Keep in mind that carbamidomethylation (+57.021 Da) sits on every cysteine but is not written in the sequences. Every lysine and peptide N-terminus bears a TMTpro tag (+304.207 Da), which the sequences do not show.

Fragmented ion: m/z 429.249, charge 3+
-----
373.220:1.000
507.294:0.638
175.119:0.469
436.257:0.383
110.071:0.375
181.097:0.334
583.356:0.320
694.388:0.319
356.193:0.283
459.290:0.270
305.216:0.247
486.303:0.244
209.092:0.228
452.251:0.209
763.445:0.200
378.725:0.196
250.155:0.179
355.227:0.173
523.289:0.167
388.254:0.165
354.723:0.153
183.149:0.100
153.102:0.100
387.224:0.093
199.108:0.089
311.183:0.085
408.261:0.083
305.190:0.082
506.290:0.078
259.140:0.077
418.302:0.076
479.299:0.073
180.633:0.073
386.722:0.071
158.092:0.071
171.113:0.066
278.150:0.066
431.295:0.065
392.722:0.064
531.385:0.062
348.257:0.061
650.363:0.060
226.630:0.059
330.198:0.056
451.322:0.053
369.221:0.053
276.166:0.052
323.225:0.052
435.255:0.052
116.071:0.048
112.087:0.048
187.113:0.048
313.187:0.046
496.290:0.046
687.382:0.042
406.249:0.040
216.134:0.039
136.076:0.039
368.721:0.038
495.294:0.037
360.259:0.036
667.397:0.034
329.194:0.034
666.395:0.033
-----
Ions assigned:
175.119: y1 +R
276.166: y2 +T
373.220: y3 +P
187.113: y3 2+
486.303: y4 +I
583.356: y5 +P
666.395: y6 +T[Dehydrated]
763.445: y7 +P
452.251: b1 +M[Oxidation]
523.289: b2 +A
158.092: y1-NH3
259.140: y2-NH3
356.193: y3-NH3
459.290: b2-CH4SO
495.294: a2
278.150: int PT[Dehydrated]P
112.087: imm(R-NH3)
305.216: cleaved tag
Putative peptide: M[Oxidation]APT[Dehydrated]PIPTR (prob. 0.90)
Mods: oxidation on M1 and dehydration on T4 | Elemental formula: C51[13C]7H97N13[15N]2O15S | Matched intensity: 42% | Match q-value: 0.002 | Taxon: Homo sapiens

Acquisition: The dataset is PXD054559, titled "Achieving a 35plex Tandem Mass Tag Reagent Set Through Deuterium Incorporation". The material is from Homo sapiens. The sample: material: cells. The sample was digested using trypsin. For these spectra the fragmentation method was HCD.